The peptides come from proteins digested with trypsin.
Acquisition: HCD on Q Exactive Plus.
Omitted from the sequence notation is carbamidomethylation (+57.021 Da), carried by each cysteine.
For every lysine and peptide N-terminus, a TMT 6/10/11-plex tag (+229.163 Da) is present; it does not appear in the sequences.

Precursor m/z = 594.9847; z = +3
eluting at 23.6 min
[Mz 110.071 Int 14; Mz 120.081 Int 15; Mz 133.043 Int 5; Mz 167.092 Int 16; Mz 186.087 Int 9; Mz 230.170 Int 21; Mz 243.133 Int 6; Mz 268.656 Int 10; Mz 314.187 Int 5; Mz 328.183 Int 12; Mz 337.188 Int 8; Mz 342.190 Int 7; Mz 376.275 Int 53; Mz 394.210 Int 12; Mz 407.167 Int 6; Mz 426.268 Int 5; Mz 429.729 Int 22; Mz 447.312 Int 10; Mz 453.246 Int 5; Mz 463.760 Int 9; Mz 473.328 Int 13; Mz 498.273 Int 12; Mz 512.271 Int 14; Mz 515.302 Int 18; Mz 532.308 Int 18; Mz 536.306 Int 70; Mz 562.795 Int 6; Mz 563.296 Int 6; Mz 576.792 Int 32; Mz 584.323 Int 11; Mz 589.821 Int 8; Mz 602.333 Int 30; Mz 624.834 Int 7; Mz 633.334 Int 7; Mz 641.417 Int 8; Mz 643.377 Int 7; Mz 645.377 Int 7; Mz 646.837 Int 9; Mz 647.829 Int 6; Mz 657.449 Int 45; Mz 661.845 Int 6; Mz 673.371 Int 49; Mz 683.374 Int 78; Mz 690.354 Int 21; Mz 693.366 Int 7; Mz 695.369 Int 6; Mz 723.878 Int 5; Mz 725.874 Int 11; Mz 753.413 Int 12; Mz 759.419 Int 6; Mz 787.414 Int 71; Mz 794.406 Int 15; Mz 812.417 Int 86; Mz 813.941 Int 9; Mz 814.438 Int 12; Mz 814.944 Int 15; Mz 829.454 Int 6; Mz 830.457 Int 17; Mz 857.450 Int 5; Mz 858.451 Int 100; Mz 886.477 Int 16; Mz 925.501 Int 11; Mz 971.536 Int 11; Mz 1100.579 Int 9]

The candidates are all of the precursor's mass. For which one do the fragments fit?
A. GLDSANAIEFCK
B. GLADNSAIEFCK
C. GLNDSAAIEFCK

Selected: A, GLDSANAIEFCK. Count the b and y ions that match: 14 for A, 11 for B and 11 for C.

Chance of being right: 0.99
Matched peaks: 120.08 (imm(F)); 133.04 (imm(C(cam))); 186.09 (AN internal); 230.17 (cleaved tag); 243.13 (IE internal); 268.66 (y2^2+); 342.19 (y3^2+); 376.28 (y1); 515.30 (b3); 536.31 (y2); 584.32 (b4-H2O); 602.33 (b4); 645.38 (a5); 673.37 (b5); 683.37 (y3); 759.42 (a6); 787.41 (b6); 794.41 (y4-H2O); 812.42 (y4); 830.46 (a7); 858.45 (b7); 925.50 (y5); 971.54 (b8); 1100.58 (b9)